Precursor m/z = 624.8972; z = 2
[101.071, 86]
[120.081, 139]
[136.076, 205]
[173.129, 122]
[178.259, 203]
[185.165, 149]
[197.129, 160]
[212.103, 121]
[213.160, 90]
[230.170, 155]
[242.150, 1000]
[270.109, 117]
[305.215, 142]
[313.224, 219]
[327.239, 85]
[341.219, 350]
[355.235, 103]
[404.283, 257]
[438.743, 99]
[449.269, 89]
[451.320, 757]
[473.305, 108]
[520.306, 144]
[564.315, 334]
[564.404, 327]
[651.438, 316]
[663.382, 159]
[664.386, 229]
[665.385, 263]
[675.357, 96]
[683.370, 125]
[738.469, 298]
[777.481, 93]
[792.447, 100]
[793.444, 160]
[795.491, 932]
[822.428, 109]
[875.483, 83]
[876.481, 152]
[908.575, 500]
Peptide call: GALVLGSSLK(+304.21), secure
Modifications: a TMTpro tag on K10
Molecular formula: C50[13C]7H102N12[15N]2O16
Theoretical neutral mass: 1247.7774 Da
Mass error: +2.0 ppm
Source protein: Glycogenin-1 (Gyg1, Q9R062)
Organism: Mus musculus
Observed mass: 1247.780 Da
Order not fixed by the main ion series: G1-L3
Peak labels: 451.320 [y(1)], 564.404 [y(2)], 651.438 [y(3)], 738.469 [y(4)], 795.491 [y(5)], 908.575 [y(6)], 242.150 [b(3)], 341.219 [b(4)], 777.481 [y(5)-H2O], 101.071 [a(2)], 313.224 [a(4)], 185.165 [int LV-CO], 213.160 [int LV], 305.215 [whole tag]

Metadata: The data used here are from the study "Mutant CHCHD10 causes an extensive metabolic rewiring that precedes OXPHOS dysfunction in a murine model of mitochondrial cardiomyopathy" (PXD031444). The sample originates from Mus musculus. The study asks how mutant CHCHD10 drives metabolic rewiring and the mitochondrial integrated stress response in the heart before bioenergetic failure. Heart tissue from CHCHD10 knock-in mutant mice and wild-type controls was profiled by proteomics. Conditions of this sample: material: heart. The protein sample was treated with trypsin for digestion. Peptides were fragmented with HCD and the spectra were recorded on Orbitrap Fusion Lumos.